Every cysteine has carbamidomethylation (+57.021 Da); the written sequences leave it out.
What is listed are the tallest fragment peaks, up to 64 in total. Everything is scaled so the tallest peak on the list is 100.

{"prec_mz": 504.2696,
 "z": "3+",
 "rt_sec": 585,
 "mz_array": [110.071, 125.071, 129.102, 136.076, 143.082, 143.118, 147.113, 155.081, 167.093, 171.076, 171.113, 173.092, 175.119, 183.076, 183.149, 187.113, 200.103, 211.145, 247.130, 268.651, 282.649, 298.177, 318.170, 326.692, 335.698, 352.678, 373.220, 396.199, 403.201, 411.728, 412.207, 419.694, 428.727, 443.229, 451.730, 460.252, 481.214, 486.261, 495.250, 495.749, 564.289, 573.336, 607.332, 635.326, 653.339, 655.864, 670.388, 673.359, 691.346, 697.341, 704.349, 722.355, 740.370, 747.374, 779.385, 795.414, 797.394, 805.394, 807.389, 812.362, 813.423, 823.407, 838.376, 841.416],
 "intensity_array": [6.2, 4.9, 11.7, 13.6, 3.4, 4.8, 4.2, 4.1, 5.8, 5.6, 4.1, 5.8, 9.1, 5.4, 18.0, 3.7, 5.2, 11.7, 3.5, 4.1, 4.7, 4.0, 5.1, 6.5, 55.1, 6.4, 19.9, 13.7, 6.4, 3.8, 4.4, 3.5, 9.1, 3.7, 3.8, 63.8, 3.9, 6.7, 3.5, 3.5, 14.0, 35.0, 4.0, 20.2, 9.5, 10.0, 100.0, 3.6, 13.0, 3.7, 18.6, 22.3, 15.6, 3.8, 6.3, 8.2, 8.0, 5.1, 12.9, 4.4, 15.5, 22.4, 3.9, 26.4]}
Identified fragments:
ion	m/z
y6	670.388
y4	460.252
y6^2	335.698
y5	573.336
b9	841.416
b9-18	823.407
b8-18	722.355
b7-18	635.326
y3	373.220
int(PL-28)	183.149
b8	740.370
a9	813.423
b6-18	564.289
b4-18	396.199
int(PL)	211.145
y13^2	655.864
b7	653.339
y1	175.119
y6-18^2	326.692
a2	173.092
b2-18	183.076
b7-18^2	318.170
b6-18^2	282.649
b9-18^2	412.207
int(PLS)	298.177
y4-17	443.229
y3^2	187.113
b5-18^2	247.130
int(AA)	143.082
Peptide call: EAGRPAASTPLSPTR [99%]
Modified residues: none
Calculated mass: 1509.7900 Da
Error: -2.0 ppm
Explained intensity: 71%
Backbone bonds with an ion: 8 of 14
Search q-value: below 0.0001

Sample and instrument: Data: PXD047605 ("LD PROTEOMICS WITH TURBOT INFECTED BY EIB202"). Origin (species): Scophthalmus maximus. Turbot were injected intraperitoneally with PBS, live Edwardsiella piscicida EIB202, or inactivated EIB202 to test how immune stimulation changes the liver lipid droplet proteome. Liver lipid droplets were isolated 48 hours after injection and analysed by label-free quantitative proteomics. Sample details: material: liver lipid droplets; time: 48 hours post-injection; treatment: PBS injection (control). Digested with trypsin. The measurements used Q Exactive HF as the mass spectrometer and HCD for fragmentation.